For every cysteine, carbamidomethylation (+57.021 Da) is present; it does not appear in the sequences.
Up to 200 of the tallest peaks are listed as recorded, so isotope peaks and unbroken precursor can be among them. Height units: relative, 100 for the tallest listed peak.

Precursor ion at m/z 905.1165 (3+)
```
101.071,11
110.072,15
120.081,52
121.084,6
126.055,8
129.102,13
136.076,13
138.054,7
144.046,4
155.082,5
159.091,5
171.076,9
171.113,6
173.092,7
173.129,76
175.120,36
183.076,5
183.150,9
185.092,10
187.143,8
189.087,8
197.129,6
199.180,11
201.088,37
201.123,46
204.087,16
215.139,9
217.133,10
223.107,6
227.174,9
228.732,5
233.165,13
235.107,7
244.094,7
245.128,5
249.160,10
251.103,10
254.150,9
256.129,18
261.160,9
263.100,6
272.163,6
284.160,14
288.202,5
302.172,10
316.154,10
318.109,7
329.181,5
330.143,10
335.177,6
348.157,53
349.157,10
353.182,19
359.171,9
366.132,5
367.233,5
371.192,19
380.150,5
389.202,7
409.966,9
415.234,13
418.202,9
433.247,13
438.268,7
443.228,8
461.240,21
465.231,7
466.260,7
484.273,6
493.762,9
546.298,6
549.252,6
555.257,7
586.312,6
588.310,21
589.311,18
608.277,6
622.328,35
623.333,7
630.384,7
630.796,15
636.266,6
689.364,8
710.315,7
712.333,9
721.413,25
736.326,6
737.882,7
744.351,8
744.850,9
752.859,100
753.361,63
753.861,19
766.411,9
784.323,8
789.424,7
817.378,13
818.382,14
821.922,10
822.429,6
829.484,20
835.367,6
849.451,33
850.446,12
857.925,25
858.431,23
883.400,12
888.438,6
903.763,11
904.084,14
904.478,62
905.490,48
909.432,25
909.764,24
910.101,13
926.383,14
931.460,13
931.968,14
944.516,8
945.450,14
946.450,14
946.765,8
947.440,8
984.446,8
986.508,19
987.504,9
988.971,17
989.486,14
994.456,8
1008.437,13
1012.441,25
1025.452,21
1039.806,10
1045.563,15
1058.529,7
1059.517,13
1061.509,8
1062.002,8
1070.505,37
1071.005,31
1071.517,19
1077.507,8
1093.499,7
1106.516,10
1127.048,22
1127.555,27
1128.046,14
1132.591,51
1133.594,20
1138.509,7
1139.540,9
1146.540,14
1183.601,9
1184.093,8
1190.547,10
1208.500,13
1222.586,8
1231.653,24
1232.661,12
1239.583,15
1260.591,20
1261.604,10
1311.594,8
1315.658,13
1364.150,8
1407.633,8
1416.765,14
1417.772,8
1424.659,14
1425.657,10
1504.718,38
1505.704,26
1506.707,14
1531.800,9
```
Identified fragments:
175.120  y1 +R
288.202  y2 +I
630.384  y5 +TQI
829.484  y7 +QA
944.516  y8 +D
1045.563  y9 +T
1132.591  y10 +S
1231.653  y11 +V
1416.765  y13 +GK
1531.800  y14 +D
766.411  y14++
931.460  y17++ +SDQ
988.971  y18++ +D
1070.505  y19++ +Y
1127.048  y20++ +I
1183.601  y21++ +I
201.088  b2 +EA
348.157  b3 +F
461.240  b4 +I
821.922  y15-NH3++
1061.509  y19-H2O++
183.076  b2-H2O
330.143  b3-H2O
443.228  b4-H2O
173.092  a2
101.071  imm. Q
120.081  imm. F
136.076  imm. Y
121.084  imm. F iso1
349.157  b3 iso1
822.429  y15-NH3++ iso1
931.968  y17++ iso1
1062.002  y19-H2O++ iso1
1071.005  y19++ iso1
1127.555  y20++ iso1
1133.594  y10 iso1
1184.093  y21++ iso1
1232.661  y11 iso1
1417.772  y13 iso1
Leading candidate: EAFIIYDSDQDGKVSTDQATQIIR (very strong)
Modified residues: none
Monoisotopic mass: 2712.3243 Da
Precursor mass error: +1.3 ppm
Share of listed intensity explained: 27%
Cleavages seen: 16 of 23
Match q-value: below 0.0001
Measured neutral mass: 2712.328 Da
Residues the ladder does not order: E1-A2, S8-Q10, G12-K13, Q18-A19, T20-I22

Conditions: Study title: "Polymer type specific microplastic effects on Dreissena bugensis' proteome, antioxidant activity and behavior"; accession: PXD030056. The specimen is from Dreissena rostriformis bugensis. Quagga mussels (Dreissena bugensis) were exposed for nine days to microplastic particles of polyamide, polyethylene terephthalate, polystyrene or polylactic acid, or to ground mussel shell as a natural particle control. Behaviour, antioxidant enzyme activity and the digestive gland proteome were compared between exposure groups. Peptides were produced with trypsin as the protease. MS used: Q Exactive HF-X.